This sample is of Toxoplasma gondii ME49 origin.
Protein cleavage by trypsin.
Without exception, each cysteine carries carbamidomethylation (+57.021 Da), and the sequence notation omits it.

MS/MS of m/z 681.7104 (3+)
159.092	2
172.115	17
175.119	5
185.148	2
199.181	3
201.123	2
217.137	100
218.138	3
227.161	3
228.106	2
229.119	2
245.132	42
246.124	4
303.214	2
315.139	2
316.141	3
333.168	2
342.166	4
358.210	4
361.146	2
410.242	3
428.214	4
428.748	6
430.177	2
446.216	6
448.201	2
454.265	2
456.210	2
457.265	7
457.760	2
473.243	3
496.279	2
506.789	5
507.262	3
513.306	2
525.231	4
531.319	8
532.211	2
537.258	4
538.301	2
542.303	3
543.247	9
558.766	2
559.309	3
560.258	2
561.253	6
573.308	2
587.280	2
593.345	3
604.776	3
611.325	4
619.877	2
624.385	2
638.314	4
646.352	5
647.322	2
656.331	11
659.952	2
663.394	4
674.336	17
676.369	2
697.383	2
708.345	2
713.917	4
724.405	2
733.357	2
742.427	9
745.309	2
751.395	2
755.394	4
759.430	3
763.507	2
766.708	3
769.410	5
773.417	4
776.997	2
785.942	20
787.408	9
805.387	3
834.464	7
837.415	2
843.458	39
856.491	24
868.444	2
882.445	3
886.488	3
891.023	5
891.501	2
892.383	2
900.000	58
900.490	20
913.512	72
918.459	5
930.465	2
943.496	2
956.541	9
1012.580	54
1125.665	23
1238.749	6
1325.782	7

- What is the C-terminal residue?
  Arginine (R).

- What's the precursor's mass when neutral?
  2042.109 Da, found by subtracting 1.00728 from the m/z and multiplying the difference by 3.

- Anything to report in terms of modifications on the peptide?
  Modifications to report: none.

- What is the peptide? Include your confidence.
  MIIDSGTSLIVGPLDEVKR
Reliability: 99%
Not ruled out: none

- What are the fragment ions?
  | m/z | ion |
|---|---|
| 175.119 | y1 |
| 201.123 | int SL |
| 217.137 | a2 |
| 218.138 | a2 iso1 |
| 229.119 | int ID |
| 245.132 | b2 |
| 303.214 | y2 |
| 428.748 | y7(2+) |
| 473.243 | b4 |
| 506.789 | y9(2+) |
| 531.319 | y4 |
| 619.877 | y11(2+) |
| 646.352 | y5 |
| 663.394 | y12(2+) |
| 713.917 | y13(2+) |
| 742.427 | y14(2+) |
| 759.430 | y6 |
| 785.942 | y15(2+) |
| 843.458 | y16(2+) |
| 856.491 | y7 |
| 900.000 | y17(2+) |
| 913.512 | y8 |
| 918.459 | b9 |
| 956.541 | y18(2+) |
| 1012.580 | y9 |
| 1125.665 | y10 |
| 1238.749 | y11 |
| 1325.782 | y12 |

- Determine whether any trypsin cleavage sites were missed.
  The sequence shows 1: after K18.

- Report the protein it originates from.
  Aspartic protease 1 (ASP1, Q6PTV2), residues 473 to 491 (shared; other genes: 1).

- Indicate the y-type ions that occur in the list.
  y1, y2, y4, y5, y6, y7, y8, y9, y10, y11, y12, y13, y14, y15, y16, y17 and y18.